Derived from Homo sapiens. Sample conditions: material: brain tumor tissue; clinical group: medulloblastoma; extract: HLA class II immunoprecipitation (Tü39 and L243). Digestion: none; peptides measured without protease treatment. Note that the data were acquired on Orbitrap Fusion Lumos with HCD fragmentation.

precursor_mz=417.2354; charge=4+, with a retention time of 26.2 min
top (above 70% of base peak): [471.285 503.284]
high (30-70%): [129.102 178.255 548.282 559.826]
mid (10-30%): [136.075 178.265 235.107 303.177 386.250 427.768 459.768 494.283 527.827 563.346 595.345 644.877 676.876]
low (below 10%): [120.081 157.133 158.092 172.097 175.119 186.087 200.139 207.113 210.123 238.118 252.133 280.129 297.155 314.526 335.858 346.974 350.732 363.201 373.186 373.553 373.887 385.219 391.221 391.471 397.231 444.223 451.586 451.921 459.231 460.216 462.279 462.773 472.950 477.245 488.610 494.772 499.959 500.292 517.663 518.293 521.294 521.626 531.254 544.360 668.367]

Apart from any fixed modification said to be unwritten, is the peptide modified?
Yes. Modification(s): oxidation on M8.

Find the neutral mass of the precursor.
1664.912 Da, calculated as (m/z − 1.00728) × 4.

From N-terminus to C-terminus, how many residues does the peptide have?
The peptide has 15 residues.

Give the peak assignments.
136.075 Y immonium
158.092 a2
175.119 y1
186.087 b2
200.139 int(AK)
207.113 int(YA-CO)
235.107 int(YA)
297.155 b3-NH3
303.177 y3
335.858 y9^3
350.732 y6^2
363.201 int(AKY)
373.553 y10^3
373.887 y10^3 13C
386.250 y7^2
397.231 y11^3
427.768 y8-CH4SO^2
451.586 y12^3
451.921 y12^3 13C
459.231 b4-H2O
459.768 y8^2
460.216 b4-NH3
471.285 y9-CH4SO^2
477.245 b4
494.283 y13^3
494.772 y9-NH3^2
503.284 y9^2
527.827 y10-CH4SO^2
531.254 b5-NH3
544.360 y5
548.282 b5
559.826 y10^2
563.346 y11-CH4SO^2
595.345 y11^2
644.877 y12-CH4SO^2
668.367 y12-NH3^2
676.876 y12^2

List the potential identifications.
{"NAKYAISM[Oxidation]ARKIGAR": "99%"}

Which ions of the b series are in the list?
b2, b4 and b5.

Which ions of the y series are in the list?
y1, y3, y5, y6, y7, y8, y9, y10, y11, y12 and y13.

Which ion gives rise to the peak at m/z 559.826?
Identity of m/z 559.826: y10^2 - the last 10 residues (ISMARKIGAR), charge 2+.